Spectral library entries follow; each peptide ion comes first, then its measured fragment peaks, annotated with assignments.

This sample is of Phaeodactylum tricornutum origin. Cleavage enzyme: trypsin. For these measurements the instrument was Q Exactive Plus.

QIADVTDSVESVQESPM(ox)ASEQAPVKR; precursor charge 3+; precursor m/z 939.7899
196.143:15
197.128:43 internal-PV
210.024:14
214.154:70 a2
242.149:24 b2
258.106:12 internal-QE
296.160:13 b3-NH3
313.185:38 b3
365.183:15
369.174:11
410.200:16 b4-H2O
411.186:44 b4-NH3
426.268:11
499.334:35 y4
515.244:100
570.370:18 y5
611.302:14 b6-NH3
615.315:25 y11^2
698.432:13 y6
896.533:42
914.503:19 y8
944.956:13 y17^2
985.549:20 y9
1038.504:11
1114.533:13
1127.517:14 b11-H2O
1146.042:15 y21^2
1165.624:43 y11-CH4SO
1185.582:22
1186.587:42
1229.627:37 y11
1252.652:17 y12-CH4SO
1253.634:14
1288.599:12 y24^2
1300.631:22
1316.660:23 y12
1437.687:12
1445.704:17 y13
1509.747:15
1573.746:16 y14
Confidence: 99%

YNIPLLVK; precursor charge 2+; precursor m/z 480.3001
70.066:27 imm P
72.081:33 imm V
74.061:10
84.045:8
84.081:16 imm K-NH3
86.097:85 imm L/I
87.056:4 imm N
99.477:4
101.071:5
102.055:5
110.071:6
120.081:49
129.102:21 y1-H2O
130.086:10 y1-NH3
136.075:100 imm Y
143.118:6
147.044:4
147.112:19 y1
159.076:3
175.118:14
183.148:8 internal-IP-CO
185.164:6
187.143:4
199.179:4
200.139:8
211.143:19 internal-IP
233.091:15
246.180:9 y2
250.118:6 a2
261.085:12 b2-NH3
261.155:4
278.112:37 b2
324.227:26 internal-IPL
346.176:5
359.263:7 y3
395.300:4
423.293:7 internal-PLLV
569.400:27 y5
682.483:7 y6
796.521:4 y7
Confidence: 99%